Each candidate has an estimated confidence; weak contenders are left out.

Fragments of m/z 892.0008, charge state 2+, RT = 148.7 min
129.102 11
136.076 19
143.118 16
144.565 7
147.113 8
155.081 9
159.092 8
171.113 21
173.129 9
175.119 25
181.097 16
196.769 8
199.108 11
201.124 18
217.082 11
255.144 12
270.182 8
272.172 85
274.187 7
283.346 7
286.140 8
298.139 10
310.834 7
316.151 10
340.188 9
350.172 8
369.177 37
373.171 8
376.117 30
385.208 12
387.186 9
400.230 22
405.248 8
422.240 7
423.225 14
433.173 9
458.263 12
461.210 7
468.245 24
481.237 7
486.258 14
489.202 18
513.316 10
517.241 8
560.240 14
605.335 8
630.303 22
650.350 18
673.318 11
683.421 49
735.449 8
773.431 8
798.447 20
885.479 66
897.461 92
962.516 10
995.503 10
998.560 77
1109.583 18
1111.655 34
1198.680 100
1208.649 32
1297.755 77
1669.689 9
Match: GLDTVVSLLSDAVLQPR (confident, 99%)
Formula: C78H135N21O26; Calculated monoisotopic mass: 1781.9887 Da; Share of listed intensity explained: 60%; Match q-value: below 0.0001; Residues whose order the peaks leave open: G1-L2, A12-V13
Ions assigned:
1198.680  y11+
272.172  y2+
998.560  y9+
1297.755  y12+
885.479  y8+
683.421  y6+
369.177  b4-H2O+
1111.655  y10+
175.119  y1+
468.245  b5-H2O+
400.230  y3+
171.113  b2+
798.447  y7+
201.124  internal TV
143.118  a2+
486.258  b5+
255.144  y2-NH3+
458.263  a5+
217.082  internal DT
298.139  internal DTV-H2O
316.151  internal DTV
513.316  y4+
387.186  b4+
173.129  internal TV-CO
286.140  b3+
373.171  internal SDAV

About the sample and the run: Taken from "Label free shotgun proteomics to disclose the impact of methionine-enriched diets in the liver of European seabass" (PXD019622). Species: Dicentrarchus labrax. Sample conditions: material: liver; time: 85 days of feeding. Cleavage enzyme: trypsin. MS instrument: Q Exactive.